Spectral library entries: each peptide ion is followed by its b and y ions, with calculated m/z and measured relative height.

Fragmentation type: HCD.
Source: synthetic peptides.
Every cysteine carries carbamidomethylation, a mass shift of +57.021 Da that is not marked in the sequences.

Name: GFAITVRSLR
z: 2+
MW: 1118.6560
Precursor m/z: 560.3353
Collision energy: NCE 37
mass/charge RA          annotation
205.10      100         b2
276.13      100         b3
175.12      93          y1
375.24      24          y3
731.45      20          y6
458.29      18          y8^2+
422.77      16          y7^2+
945.55      16          b9
832.47      13          b8
366.23      12          y6^2+
531.82      11          y9^2+
745.44      10          b7
844.54      10          y7
915.57      10          y8
288.20      8           y2
315.71      7           y5^2+
490.27      6           b5
389.22      5           b4
531.34      5           y4
630.40      5           y5

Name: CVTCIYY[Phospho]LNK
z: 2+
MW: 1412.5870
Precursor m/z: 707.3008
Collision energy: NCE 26
mass/charge RA          annotation
1154.50     100         y8
780.33      36          y5
260.11      33          b2
1053.45     27          y7
893.42      24          y6
361.15      18          b3
617.27      13          y4
147.11      12          y1
261.16      5           y2
577.75      5           y8^2+
634.27      5           b5
374.24      4           y3

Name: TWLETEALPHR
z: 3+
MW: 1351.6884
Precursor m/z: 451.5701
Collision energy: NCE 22
mass/charge RA          annotation
533.29      100         y9^2+
409.23      62          y3
288.13      43          b2
412.22      17          y7^2+
476.75      17          y8^2+
823.44      15          y7
205.12      11          y3^2+
522.31      9           y4
593.35      9           y5
831.39      9           b7
626.33      7           y10^2+
722.39      5           y6
760.35      5           b6
175.12      3           y1
401.22      3           b3
261.66      2           y4^2+
297.18      2           y5^2+
312.18      2           y2
530.26      2           b4
952.48      2           y8
631.31      1           b5

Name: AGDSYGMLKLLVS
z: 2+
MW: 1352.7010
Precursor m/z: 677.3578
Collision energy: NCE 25
mass/charge RA          annotation
1149.60     100         b11
205.12      57          y2
1036.51     51          b10
860.53      46          y8
575.30      45          b11^2+
624.84      32          b12^2+
518.76      26          b10^2+
331.12      22          b4
795.33      21          b8
244.09      18          b3
672.47      18          y6
494.19      17          b5
559.38      14          y5
1023.59     14          y9
923.43      13          b9
106.05      11          y1
682.25      11          b7
551.21      7           b6
803.51      6           y7
129.07      5           b2
1110.62     5           y10
1248.67     5           b12
462.22      4           b9^2+

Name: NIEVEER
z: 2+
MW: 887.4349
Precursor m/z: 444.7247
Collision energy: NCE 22
mass/charge RA          annotation
661.32      100         y5
228.13      26          b2
532.27      20          y4
357.18      7           b3
433.20      7           y3
387.70      5           y6^2+
304.16      4           y2
175.12      2           y1
774.40      2           y6
456.25      1           b4

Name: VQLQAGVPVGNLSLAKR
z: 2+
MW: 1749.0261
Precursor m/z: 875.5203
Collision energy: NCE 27
mass/charge RA          annotation
1054.64     100         y10
228.13      21          b2
1210.73     20          y12
696.40      16          b7
1281.76     15          y13
761.96      10          y15^2+
469.28      9           b4
597.34      9           b6
341.22      8           b3
858.52      8           y8
540.31      6           b5
1153.71     5           y11
1409.82     5           y14
1522.91     5           y15
175.12      4           y1
527.82      3           y10^2+
705.41      3           y14^2+
303.21      2           y2
374.25      2           y3
574.37      2           y5
641.39      2           y13^2+
825.99      2           y16^2+
957.58      2           y9
801.49      1           y7
892.53      1           b9

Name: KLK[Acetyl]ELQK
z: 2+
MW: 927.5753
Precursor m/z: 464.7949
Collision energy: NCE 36
mass/charge RA          annotation
147.11      100         y1
541.33      70          b4
687.40      67          y5
800.49      57          y6
654.42      53          b5
388.26      47          y3
412.29      37          b3
275.17      30          y2
517.30      30          y4
242.19      17          b2
782.48      10          b6
259.15      7           y4^2+
271.17      7           b4^2+

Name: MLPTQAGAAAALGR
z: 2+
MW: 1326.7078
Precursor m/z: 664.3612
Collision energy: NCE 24
mass/charge RA          annotation
542.30      100         y12^2+
1083.59     11          y12
686.39      10          y8
757.43      9           y9
245.13      5           b2
885.49      5           y10
558.34      4           y6
598.84      3           y13^2+
416.26      2           y4
443.25      2           y10^2+
487.30      2           y5
629.37      2           y7
642.33      2           b6
986.54      2           y11
232.14      1           y2

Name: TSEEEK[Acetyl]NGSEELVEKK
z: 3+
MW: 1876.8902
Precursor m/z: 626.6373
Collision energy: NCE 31
mass/charge RA          annotation
845.41      100         y14^2+
189.09      79          b2
780.89      68          y13^2+
888.93      66          y15^2+
1132.58     58          y10
651.85      56          y11^2+
1018.54     51          y9
716.37      47          y12^2+
404.25      44          y3
275.21      40          y2
503.32      33          y4
566.80      32          y10^2+
616.40      32          y5
745.45      31          y6
874.49      29          y7
961.52      22          y8
147.11      19          y1
509.77      17          y9^2+
1302.69     7           y11
481.26      6           y8^2+
318.13      5           b3
437.75      4           y7^2+
576.21      4           b5

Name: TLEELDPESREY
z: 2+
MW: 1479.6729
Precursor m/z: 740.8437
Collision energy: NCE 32
mass/charge RA          annotation
780.35      100         y6
215.14      30          b2
895.38      19          y7
554.26      15          y4
1266.55     15          y10
344.18      12          b3
1008.46     12          y8
1137.51     11          y9
473.22      10          b4
390.68      5           y6^2+
683.30      3           y5
467.22      2           y3
586.31      1           b5
701.34      1           b6